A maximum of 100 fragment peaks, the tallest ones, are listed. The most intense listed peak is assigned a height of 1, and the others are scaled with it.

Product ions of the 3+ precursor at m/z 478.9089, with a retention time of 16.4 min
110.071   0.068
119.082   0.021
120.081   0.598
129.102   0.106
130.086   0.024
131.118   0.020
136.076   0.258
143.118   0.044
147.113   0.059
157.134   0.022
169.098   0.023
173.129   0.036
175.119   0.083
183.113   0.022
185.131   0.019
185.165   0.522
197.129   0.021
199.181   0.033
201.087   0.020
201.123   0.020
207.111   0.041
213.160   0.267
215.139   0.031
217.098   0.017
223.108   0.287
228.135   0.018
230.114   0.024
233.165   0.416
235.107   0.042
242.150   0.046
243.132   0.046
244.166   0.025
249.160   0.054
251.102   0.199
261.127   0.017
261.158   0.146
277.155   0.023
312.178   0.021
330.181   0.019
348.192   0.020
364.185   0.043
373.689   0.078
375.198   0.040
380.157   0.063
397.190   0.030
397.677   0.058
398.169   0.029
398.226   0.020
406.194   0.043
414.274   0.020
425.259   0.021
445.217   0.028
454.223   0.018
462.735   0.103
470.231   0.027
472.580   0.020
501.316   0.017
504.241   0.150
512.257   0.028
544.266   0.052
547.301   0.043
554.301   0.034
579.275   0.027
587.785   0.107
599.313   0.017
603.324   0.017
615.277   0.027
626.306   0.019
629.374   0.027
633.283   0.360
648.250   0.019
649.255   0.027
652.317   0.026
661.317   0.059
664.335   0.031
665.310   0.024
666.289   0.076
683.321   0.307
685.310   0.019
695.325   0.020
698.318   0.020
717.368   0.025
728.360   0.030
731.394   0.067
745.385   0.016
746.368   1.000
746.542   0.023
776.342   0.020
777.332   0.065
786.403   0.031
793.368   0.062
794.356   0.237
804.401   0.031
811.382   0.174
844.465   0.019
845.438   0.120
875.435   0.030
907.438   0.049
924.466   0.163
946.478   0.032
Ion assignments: Imm-H = 110.071, Imm-F = 120.081, y1-H2O = 129.102, y1-NH3 = 130.086, Imm-Y = 136.076, y1 = 147.113, a2 = 233.165, b2 = 261.158, b3-H2O = 330.181, b3 = 348.192, internal SYI = 364.185, internal FSY-H2O = 380.157, y7-NH3++ = 397.677, internal FSY = 398.169, y7++ = 406.194, y8-NH3++ = 454.223, y8++ = 462.735, y4 = 512.257, y9++ = 544.266, b10-NH3++ = 579.275, b10++ = 587.785, y5 = 626.306, y11-H2O++ = 652.317, y11++ = 661.317, y6-NH3 = 666.289, y6 = 683.321, y7-NH3 = 794.356, y7 = 811.382, y8-NH3 = 907.438, y8 = 924.466
Peptide matches: {"LFSYIQGNNHNK": "99%"}
Mods: none; Molecular formula: C64H95N19O19; Explained intensity: 42%; Bond coverage: 10 of 11; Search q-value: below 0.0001; From protein: Heme binding protein 2 (hebp2, A0A8D3BK09); Protein's organism: Scophthalmus maximus
Probable second peptide in the scan: TQM[Oxidation]LAASYELHR [z=3] - y1 = 175.119, b2 = 230.114, y2 = 312.178, y3 = 425.259, y4 = 554.301, y5 = 717.368, y6 = 804.401, y7 = 875.435, y8 = 946.478

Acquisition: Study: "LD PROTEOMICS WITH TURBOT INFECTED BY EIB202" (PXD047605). The sample under study is from Scophthalmus maximus. Sample conditions: material: liver lipid droplets; time: 48 hours post-injection; treatment: PBS injection (control). Digestion was done with trypsin. Instrument: Q Exactive HF, HCD.